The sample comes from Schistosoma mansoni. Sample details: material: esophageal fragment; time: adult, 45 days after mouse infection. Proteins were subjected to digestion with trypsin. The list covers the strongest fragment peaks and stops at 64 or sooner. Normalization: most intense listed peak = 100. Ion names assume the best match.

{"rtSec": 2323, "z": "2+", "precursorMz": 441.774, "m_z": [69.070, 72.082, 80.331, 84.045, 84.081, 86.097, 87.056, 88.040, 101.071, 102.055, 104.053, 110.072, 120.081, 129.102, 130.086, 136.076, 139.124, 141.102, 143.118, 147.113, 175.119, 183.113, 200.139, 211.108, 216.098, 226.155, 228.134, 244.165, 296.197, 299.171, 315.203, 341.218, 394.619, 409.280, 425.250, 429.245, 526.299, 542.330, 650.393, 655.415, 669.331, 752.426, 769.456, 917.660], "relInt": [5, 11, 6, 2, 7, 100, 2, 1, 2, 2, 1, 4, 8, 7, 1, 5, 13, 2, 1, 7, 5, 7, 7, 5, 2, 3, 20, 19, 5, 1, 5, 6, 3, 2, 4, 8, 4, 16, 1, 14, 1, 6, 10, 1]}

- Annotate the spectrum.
  y1	147.113
y2	244.165
y3	315.203
y4	429.245
y5	542.330
y6	655.415
y7	769.456
b2	228.134
b3	341.218
y1-H2O	129.102
y1-NH3	130.086
y2-H2O	226.155
y7-NH3	752.426
b2-NH3	211.108
a2	200.139
internal LNA	299.171
imm K-NH3	84.081
imm L/I	86.097
imm N	87.056

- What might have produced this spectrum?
  INILNAPK (prob. 0.99)

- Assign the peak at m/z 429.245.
  For m/z 429.245, the assignment is y4: the last 4 residues (NAPK), charge 1+.

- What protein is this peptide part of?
  Putative immunoglobulin domain superfamily (Sensory guidance protein) (A0A3Q0KT09), residues 527 to 534.

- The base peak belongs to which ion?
  What appears at m/z 86.097 is imm L/I, namely the immonium ion of leucine or isoleucine.

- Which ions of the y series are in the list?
  y1, y2, y3, y4, y5, y6 and y7.